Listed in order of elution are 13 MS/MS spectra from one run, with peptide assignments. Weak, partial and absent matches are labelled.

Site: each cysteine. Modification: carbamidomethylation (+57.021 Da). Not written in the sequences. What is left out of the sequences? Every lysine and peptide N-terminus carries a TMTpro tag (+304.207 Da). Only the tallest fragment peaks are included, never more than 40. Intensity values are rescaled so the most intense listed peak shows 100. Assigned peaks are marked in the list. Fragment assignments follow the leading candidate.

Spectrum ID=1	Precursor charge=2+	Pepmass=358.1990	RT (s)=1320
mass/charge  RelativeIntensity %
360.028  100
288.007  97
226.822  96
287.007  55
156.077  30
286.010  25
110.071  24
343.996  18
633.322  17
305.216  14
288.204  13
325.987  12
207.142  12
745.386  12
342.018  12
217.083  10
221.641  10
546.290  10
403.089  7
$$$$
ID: unidentified

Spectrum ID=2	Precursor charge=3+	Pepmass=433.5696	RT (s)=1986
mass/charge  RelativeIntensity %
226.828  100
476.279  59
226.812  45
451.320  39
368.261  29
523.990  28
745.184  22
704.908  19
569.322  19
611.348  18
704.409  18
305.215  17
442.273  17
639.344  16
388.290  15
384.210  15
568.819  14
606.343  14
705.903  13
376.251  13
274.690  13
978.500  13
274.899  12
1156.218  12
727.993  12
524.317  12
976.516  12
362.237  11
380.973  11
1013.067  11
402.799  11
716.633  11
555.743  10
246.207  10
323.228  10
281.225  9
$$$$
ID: unassigned

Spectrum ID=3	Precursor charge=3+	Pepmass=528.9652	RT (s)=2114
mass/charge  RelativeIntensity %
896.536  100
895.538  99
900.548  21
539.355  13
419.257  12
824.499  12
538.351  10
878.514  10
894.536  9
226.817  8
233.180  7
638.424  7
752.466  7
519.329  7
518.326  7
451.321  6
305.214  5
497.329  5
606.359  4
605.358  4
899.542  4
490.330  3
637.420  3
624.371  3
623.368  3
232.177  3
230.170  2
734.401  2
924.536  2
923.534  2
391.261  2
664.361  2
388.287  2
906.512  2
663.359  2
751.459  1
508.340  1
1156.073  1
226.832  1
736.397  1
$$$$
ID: unassigned

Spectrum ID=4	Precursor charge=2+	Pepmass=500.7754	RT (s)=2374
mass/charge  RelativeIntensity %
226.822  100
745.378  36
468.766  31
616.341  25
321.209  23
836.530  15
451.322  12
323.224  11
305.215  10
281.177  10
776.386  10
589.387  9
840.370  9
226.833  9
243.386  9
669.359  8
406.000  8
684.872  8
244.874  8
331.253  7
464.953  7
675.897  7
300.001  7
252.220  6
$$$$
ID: unidentified

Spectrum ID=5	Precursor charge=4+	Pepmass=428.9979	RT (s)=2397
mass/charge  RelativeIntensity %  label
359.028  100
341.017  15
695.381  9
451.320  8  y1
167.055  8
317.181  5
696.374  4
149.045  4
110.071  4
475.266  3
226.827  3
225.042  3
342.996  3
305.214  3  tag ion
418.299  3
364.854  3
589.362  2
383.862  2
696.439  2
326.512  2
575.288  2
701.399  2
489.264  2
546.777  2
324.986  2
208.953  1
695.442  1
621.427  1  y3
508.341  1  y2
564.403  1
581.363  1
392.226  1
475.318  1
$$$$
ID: VEEFPADIGK (prob. 0.60)

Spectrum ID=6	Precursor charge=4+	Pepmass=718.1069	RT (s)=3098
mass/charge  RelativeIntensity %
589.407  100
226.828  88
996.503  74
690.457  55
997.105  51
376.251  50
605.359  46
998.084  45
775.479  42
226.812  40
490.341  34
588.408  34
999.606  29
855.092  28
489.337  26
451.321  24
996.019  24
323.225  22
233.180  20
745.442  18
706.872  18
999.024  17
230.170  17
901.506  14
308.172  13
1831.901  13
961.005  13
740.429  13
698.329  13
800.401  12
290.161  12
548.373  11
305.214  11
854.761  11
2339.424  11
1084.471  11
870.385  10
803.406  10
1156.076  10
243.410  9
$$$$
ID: no confident match

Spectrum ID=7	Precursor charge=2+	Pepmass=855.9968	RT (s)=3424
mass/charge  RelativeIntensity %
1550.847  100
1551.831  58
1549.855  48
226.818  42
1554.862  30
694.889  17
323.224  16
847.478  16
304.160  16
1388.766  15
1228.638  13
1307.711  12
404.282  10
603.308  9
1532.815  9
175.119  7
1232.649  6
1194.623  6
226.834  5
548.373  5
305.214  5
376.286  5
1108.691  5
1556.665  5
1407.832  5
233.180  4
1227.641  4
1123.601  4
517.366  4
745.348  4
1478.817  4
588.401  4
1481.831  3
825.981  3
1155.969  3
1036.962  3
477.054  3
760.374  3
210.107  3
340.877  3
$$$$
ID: unassigned

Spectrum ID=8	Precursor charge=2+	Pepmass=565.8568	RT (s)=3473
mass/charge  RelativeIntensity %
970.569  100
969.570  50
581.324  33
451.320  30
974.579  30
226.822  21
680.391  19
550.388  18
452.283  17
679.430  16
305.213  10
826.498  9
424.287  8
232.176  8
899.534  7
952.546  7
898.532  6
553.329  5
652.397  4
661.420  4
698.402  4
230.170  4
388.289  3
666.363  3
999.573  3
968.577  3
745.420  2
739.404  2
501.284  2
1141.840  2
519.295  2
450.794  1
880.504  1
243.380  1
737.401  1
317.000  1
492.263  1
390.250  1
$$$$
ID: unassigned

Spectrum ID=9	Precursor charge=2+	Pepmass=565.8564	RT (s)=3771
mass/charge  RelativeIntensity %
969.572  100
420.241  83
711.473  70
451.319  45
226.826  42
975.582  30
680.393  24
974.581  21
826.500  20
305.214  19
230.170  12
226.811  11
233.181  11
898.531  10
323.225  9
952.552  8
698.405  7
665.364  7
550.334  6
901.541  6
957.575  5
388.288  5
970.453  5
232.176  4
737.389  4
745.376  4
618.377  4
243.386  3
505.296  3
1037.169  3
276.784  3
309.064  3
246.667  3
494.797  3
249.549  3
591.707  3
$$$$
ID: no confident match

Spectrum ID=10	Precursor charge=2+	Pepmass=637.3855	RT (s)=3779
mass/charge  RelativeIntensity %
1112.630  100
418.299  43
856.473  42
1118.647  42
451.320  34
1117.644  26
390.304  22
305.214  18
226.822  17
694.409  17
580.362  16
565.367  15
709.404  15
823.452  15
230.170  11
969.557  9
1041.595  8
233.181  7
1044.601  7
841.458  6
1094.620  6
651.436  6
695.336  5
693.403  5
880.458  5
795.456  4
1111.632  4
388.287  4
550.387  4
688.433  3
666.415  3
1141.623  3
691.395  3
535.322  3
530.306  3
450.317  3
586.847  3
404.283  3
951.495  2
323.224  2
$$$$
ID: not identified

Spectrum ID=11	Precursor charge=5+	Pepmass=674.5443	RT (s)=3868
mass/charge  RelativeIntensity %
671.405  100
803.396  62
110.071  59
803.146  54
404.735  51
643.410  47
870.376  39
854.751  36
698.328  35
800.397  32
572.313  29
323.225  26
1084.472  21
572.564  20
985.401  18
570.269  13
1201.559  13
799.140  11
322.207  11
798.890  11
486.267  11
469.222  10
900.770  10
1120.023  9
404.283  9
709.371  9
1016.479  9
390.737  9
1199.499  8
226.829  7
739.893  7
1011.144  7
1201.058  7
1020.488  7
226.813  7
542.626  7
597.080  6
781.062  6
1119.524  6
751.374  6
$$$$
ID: unknown

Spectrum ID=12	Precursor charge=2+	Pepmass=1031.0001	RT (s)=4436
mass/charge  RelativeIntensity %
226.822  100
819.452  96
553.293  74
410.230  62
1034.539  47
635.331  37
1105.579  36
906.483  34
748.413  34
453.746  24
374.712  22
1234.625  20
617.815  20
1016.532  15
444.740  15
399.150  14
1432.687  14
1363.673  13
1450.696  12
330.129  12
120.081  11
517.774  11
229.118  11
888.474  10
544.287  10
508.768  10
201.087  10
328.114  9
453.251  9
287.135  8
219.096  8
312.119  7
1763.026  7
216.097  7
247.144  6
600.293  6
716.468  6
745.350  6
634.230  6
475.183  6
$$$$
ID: no confident match

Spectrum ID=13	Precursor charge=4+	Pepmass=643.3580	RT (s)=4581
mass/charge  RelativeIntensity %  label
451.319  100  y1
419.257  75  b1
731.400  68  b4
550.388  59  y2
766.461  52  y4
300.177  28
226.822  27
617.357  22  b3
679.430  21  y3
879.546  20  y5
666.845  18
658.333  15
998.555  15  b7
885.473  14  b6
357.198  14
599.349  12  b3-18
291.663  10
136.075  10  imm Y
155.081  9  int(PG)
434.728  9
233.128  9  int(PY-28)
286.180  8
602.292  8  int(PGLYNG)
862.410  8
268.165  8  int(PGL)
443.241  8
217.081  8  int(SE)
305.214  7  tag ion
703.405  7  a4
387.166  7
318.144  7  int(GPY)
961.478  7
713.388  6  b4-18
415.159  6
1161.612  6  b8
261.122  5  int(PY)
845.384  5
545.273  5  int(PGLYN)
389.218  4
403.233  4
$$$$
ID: NPTNPGLYNGPYVISEVK (prob. 0.98)
Taxon: Bdellovibrio bacteriovorus

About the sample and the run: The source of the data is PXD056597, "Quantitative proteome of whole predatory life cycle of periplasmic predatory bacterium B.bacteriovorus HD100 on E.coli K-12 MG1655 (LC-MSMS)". The biological material was derived from Bdellovibrio bacteriovorus HD100. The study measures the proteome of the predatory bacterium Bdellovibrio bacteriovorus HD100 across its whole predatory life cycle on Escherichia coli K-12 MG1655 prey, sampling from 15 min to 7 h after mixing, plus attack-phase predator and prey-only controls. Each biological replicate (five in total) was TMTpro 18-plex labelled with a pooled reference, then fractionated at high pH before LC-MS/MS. Cell pellets boiled in SDS/DTT, SP3 cleanup, trypsin digestion, TMTpro 18-plex labelling with pooled reference, high-pH reversed-phase prefractionation into 9 pools, nano-LC C18 DDA on Orbitrap with HCD. Conditions of this sample: strain: HD100 and K-12 MG1655; material: cell pellet; genotype: wild type; medium: Ca/HEPES buffer. Proteins were digested with trypsin. The experiment used Orbitrap Fusion Lumos as its mass spectrometer.